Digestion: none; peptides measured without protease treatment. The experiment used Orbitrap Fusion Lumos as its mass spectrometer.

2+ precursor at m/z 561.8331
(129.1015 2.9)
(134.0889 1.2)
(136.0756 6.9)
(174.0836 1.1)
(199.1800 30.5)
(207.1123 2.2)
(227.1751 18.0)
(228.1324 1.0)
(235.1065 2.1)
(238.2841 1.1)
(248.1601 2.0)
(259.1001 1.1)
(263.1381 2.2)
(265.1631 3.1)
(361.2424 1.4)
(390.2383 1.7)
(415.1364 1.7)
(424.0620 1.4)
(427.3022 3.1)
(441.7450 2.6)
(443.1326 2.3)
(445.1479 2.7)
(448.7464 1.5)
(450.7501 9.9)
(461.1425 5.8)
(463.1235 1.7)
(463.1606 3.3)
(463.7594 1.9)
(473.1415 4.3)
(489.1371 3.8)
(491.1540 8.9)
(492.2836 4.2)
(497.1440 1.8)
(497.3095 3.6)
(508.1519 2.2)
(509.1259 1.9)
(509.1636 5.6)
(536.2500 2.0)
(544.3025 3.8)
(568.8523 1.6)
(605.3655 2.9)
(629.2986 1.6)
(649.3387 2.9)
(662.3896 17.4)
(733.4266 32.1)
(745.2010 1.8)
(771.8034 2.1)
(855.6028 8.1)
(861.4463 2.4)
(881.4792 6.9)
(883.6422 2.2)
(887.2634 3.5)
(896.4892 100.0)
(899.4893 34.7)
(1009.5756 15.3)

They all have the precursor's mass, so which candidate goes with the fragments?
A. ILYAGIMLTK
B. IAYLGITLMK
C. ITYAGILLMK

A, i.e. ILYAGIMLTK. Ion matches (b and y): 11 for A, 4 for B and 1 for C.

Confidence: firm
What each peak is: y1-H2O = 129.1015, imm Y = 136.0756, a2 = 199.1800, YA-CO internal = 207.1123, b2 = 227.1751, YA internal = 235.1065, y2 = 248.1601, y3 = 361.2424, b3 = 390.2383, y8 2+ = 448.7464, y4 = 492.2836, y5 = 605.3655, y6 = 662.3896, y7 = 733.4266, y8 = 896.4892, y9 = 1009.5756